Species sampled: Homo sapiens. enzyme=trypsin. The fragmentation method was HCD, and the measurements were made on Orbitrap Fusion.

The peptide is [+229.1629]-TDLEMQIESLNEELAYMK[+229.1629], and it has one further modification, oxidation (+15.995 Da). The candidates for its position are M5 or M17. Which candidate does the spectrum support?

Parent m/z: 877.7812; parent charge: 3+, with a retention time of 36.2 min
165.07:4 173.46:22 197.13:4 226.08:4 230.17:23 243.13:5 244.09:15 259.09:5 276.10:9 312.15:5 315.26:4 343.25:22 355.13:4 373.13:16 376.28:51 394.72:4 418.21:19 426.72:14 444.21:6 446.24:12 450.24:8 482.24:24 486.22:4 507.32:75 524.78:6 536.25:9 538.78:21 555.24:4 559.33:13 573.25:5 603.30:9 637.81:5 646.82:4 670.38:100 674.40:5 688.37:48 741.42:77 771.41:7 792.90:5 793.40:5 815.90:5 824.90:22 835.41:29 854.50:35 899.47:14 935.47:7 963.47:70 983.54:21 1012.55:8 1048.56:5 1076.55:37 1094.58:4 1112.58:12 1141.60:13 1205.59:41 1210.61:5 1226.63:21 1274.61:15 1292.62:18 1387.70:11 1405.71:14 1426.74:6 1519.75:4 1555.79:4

The evidence from y2 at 507.32, y3 at 670.38 and y4 at 741.42 fits M5 and not M17. The modified residue is M5: [+229.1629]-TDLEM[+15.9949]QIESLNEELAYMK[+229.1629].

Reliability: 99%
Fragment assignments:
- 376.28: y1
- 507.32: y2
- 670.38: y3
- 741.42: y4
- 854.50: y5
- 983.54: y6
- 1112.58: y7
- 1226.63: y8
- 1426.74: y10
- 1555.79: y11
- 446.24: b2
- 559.33: b3
- 688.37: b4
- 835.41: b5
- 963.47: b6
- 1076.55: b7
- 1205.59: b8
- 1292.62: b9
- 1405.71: b10
- 1519.75: b11
- 1094.58: y7-H2O
- 771.41: b5-CH4SO
- 899.47: b6-CH4SO
- 1012.55: b7-CH4SO
- 1141.60: b8-CH4SO
- 1274.61: b9-H2O
- 1387.70: b10-H2O
- 935.47: a6
- 1048.56: a7
- 226.08: int(NE-H2O)
- 243.13: int(LE)
- 244.09: int(NE)
- 259.09: int(EE)
- 276.10: int(M[+15.9949]Q)
- 355.13: int(NEE-H2O)
- 373.13: int(NEE)
- 444.21: int(ESLN)
- 486.22: int(LNEE)
- 230.17: whole tag